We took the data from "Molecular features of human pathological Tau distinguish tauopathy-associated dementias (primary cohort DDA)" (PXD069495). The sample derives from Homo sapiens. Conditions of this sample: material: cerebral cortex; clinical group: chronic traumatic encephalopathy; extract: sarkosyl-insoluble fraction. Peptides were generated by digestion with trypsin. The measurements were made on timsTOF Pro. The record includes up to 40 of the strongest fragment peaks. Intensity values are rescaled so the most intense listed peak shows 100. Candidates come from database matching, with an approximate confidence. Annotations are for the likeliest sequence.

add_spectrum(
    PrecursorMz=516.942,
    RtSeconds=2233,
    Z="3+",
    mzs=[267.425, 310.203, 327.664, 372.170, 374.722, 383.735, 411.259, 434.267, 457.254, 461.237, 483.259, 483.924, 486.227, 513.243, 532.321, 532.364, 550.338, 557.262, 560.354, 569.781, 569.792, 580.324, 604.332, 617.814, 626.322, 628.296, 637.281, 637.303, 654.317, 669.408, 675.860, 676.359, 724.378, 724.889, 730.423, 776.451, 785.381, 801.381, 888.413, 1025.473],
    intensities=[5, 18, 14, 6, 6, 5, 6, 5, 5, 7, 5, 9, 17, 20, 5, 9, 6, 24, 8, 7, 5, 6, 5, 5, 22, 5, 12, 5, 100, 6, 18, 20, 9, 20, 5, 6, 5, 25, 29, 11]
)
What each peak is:
y(5)++	327.664
internal-HSF	372.170
b(7)++	374.722
b(4)	411.259
y(12)+++	483.259
y(3)	486.227
y(8)++	513.243
y(4)	557.262
internal-PVLIH	560.354
y(9)++	569.781
y(10)-NH3++	617.814
y(10)++	626.322
y(5)-NH3	637.281
y(5)	654.317
y(11)++	675.860
y(11)++ 13C	676.359
y(12)++	724.378
b(7)-H2O	730.423
y(6)	801.381
y(7)	888.413
y(8)	1025.473
Candidate peptides:
1. TPVLIHSFPAC[Propionamide]HR (firm, 99%)
Modifications: propionamide on C11; Share of listed intensity explained: 73%; Source protein: Telomerase protein component 1 (TEP1, Q99973); Location: 2095-2107; Species: Homo sapiens; Neutral mass: 1547.804 Da